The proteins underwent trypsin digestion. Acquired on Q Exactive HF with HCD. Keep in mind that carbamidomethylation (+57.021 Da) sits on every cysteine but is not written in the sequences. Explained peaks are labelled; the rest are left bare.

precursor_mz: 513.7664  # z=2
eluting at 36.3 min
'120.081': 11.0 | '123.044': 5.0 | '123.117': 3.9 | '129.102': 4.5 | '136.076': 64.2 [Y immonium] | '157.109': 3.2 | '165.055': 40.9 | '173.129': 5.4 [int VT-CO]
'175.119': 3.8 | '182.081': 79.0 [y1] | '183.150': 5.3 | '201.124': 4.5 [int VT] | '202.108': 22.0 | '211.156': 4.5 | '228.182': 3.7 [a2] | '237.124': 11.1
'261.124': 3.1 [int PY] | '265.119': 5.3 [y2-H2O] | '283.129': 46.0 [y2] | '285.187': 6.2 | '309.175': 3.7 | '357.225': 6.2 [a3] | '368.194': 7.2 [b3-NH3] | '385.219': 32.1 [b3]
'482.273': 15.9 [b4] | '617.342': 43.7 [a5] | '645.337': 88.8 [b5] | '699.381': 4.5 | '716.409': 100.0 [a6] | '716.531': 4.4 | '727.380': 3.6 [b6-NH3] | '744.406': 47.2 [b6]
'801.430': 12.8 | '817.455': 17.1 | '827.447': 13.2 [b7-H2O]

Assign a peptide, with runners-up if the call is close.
{"RVEPYVTY": "secure"}

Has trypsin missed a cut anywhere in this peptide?
Total missed: 1 (after R1).

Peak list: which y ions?
y1 and y2.

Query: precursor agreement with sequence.
The error is 0.0 ppm, given a calculated m/z of 513.7664.